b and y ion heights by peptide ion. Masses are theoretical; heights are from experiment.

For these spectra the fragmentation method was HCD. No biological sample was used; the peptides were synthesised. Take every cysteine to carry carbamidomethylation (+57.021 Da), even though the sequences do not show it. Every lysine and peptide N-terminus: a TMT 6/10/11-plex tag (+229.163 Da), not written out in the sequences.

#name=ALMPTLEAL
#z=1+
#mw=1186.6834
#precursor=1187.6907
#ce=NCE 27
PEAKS
MZ 301.207 INT 8 = b1
MZ 414.291 INT 33 = b2
MZ 545.332 INT 100 = b3
MZ 643.366 INT 23 = y6
MZ 743.432 INT 14 = b5
MZ 774.407 INT 8 = y7
MZ 856.516 INT 26 = b6
MZ 985.559 INT 47 = b7
MZ 1056.596 INT 37 = b8

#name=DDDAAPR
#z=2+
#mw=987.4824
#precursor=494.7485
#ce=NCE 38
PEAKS
MZ 175.119 INT 32 = y1
MZ 272.172 INT 17 = y2
MZ 343.209 INT 5 = y3
MZ 345.197 INT 9 = b1
MZ 414.246 INT 98 = y4
MZ 460.224 INT 18 = b2
MZ 529.273 INT 25 = y5
MZ 575.251 INT 100 = b3
MZ 644.300 INT 19 = y6
MZ 646.288 INT 46 = b4
MZ 717.325 INT 49 = b5

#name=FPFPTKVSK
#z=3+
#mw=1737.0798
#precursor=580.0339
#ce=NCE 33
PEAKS
MZ 376.276 INT 6 = y1
MZ 377.239 INT 100 = b1
MZ 460.321 INT 5 = y4(2+)
MZ 463.308 INT 10 = y2
MZ 474.291 INT 2 = b2
MZ 510.845 INT 1 = y5(2+)
MZ 559.371 INT 36 = y6(2+)
MZ 562.376 INT 4 = y3
MZ 588.863 INT 4 = b6(2+)
MZ 621.360 INT 3 = b3
MZ 632.905 INT 4 = y7(2+)
MZ 638.397 INT 3 = b7(2+)
MZ 681.431 INT 65 = y8(2+)

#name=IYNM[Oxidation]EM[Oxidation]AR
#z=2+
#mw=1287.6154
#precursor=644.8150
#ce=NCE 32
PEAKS
MZ 175.119 INT 100 = y1
MZ 246.156 INT 11 = y2
MZ 343.254 INT 65 = b1
MZ 393.191 INT 13 = y3
MZ 506.318 INT 26 = b2
MZ 522.234 INT 10 = y4
MZ 620.361 INT 36 = b3
MZ 767.396 INT 13 = b4
MZ 783.312 INT 6 = y6
MZ 896.439 INT 28 = b5
MZ 946.376 INT 18 = y7

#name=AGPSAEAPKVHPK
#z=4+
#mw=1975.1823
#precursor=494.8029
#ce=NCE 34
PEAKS
MZ 237.168 INT 23 = y2(2+)
MZ 301.207 INT 2 = b1
MZ 305.697 INT 7 = y3(2+)
MZ 358.229 INT 7 = b2
MZ 376.276 INT 20 = y1
MZ 388.594 INT 10 = y6(3+)
MZ 412.273 INT 14 = y7(3+)
MZ 473.328 INT 100 = y2
MZ 501.961 INT 16 = b11(3+)
MZ 533.860 INT 4 = y5(2+)
MZ 540.328 INT 5 = y11(3+)
MZ 542.314 INT 13 = b4
MZ 559.335 INT 4 = y12(3+)
MZ 582.387 INT 39 = y6(2+)
MZ 610.387 INT 6 = y3
MZ 613.351 INT 24 = b5
MZ 617.905 INT 9 = y7(2+)
MZ 634.374 INT 21 = b9(2+)
MZ 682.427 INT 4 = y8(2+)
MZ 683.908 INT 35 = b10(2+)
MZ 709.456 INT 1 = y4
MZ 717.945 INT 2 = y9(2+)
MZ 742.393 INT 24 = b6
MZ 752.438 INT 9 = b11(2+)
MZ 813.430 INT 9 = b7

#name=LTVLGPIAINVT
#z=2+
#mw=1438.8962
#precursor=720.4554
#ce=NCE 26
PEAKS
MZ 219.134 INT 7 = y2
MZ 333.177 INT 7 = y3
MZ 343.254 INT 3 = b1
MZ 444.302 INT 2 = b2
MZ 446.261 INT 3 = y4
MZ 517.298 INT 2 = y5
MZ 543.370 INT 12 = b3
MZ 656.454 INT 32 = b4
MZ 713.476 INT 45 = b5
MZ 923.613 INT 55 = b7
MZ 994.650 INT 100 = b8
MZ 1107.734 INT 45 = b9
MZ 1221.777 INT 20 = b10

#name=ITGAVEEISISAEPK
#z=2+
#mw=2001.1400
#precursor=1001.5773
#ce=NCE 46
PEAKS
MZ 343.254 INT 67 = b1
MZ 376.276 INT 34 = y1
MZ 444.302 INT 26 = b2
MZ 473.328 INT 100 = y2
MZ 501.323 INT 45 = b3
MZ 572.361 INT 59 = b4
MZ 602.371 INT 3 = y3
MZ 671.429 INT 26 = b5
MZ 673.408 INT 3 = y4
MZ 760.440 INT 4 = y5
MZ 800.472 INT 23 = b6
MZ 929.514 INT 20 = b7
MZ 1042.598 INT 3 = b8
MZ 1129.630 INT 3 = b9

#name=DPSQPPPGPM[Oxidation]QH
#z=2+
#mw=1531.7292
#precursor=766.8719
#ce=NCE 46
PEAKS
MZ 156.077 INT 54 = y1
MZ 284.135 INT 4 = y2
MZ 345.197 INT 100 = b1
MZ 431.171 INT 2 = y3
MZ 442.250 INT 9 = b2
MZ 528.224 INT 3 = y4
MZ 529.282 INT 32 = b3
MZ 585.245 INT 2 = y5
MZ 657.341 INT 76 = b4
MZ 682.298 INT 2 = y6
MZ 754.393 INT 7 = b5
MZ 779.350 INT 2 = y7
MZ 851.446 INT 2 = b6
MZ 1005.520 INT 2 = b8

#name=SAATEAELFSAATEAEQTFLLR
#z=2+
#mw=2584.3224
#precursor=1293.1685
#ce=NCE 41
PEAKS
MZ 175.119 INT 64 = y1
MZ 288.203 INT 13 = y2
MZ 317.202 INT 86 = b1
MZ 388.239 INT 100 = b2
MZ 401.287 INT 10 = y3
MZ 459.276 INT 89 = b3
MZ 548.355 INT 13 = y4
MZ 560.324 INT 54 = b4
MZ 649.403 INT 9 = y5
MZ 689.367 INT 88 = b5
MZ 760.404 INT 54 = b6
MZ 777.462 INT 22 = y6
MZ 889.446 INT 76 = b7
MZ 906.504 INT 5 = y7
MZ 977.541 INT 18 = y8
MZ 1002.531 INT 28 = b8
MZ 1106.584 INT 4 = y9
MZ 1149.599 INT 10 = b9
MZ 1207.632 INT 5 = y10
MZ 1236.631 INT 4 = b10
MZ 1278.669 INT 6 = y11
MZ 1307.668 INT 2 = b11
MZ 1349.706 INT 5 = y12
MZ 1378.705 INT 2 = b12
MZ 1436.738 INT 7 = y13
MZ 1583.806 INT 3 = y14
MZ 1696.891 INT 2 = y15

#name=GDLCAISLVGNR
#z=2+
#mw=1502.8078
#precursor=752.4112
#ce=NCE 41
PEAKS
MZ 175.119 INT 55 = y1
MZ 287.192 INT 13 = b1
MZ 289.162 INT 6 = y2
MZ 346.183 INT 15 = y3
MZ 402.219 INT 99 = b2
MZ 445.252 INT 15 = y4
MZ 515.303 INT 30 = b3
MZ 558.336 INT 11 = y5
MZ 645.368 INT 19 = y6
MZ 675.333 INT 73 = b4
MZ 746.370 INT 100 = b5
MZ 758.452 INT 10 = y7
MZ 829.489 INT 16 = y8
MZ 859.455 INT 36 = b6
MZ 946.487 INT 45 = b7
MZ 989.520 INT 15 = y9
MZ 1059.571 INT 8 = b8
MZ 1102.604 INT 48 = y10
MZ 1158.639 INT 3 = b9
MZ 1217.631 INT 7 = y11

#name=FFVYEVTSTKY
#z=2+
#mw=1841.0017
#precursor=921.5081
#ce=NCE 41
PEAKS
MZ 377.239 INT 87 = b1
MZ 524.307 INT 100 = b2
MZ 539.339 INT 21 = y2
MZ 623.375 INT 66 = b3
MZ 640.387 INT 16 = y3
MZ 727.419 INT 20 = y4
MZ 786.439 INT 33 = b4
MZ 828.466 INT 23 = y5
MZ 915.481 INT 55 = b5
MZ 927.535 INT 14 = y6
MZ 1014.550 INT 15 = b6
MZ 1056.578 INT 11 = y7
MZ 1115.597 INT 6 = b7
MZ 1202.630 INT 2 = b8
MZ 1219.641 INT 11 = y8
MZ 1318.709 INT 4 = y9
MZ 1465.778 INT 3 = y10

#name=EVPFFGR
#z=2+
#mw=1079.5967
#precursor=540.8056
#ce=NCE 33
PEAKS
MZ 175.119 INT 64 = y1
MZ 232.140 INT 9 = y2
MZ 312.169 INT 2 = y5(2+)
MZ 359.213 INT 80 = b1
MZ 379.209 INT 6 = y3
MZ 458.281 INT 100 = b2
MZ 526.277 INT 3 = y4
MZ 555.334 INT 9 = b3
MZ 623.330 INT 47 = y5
MZ 702.402 INT 48 = b4
MZ 722.398 INT 28 = y6
MZ 849.471 INT 15 = b5
MZ 906.492 INT 12 = b6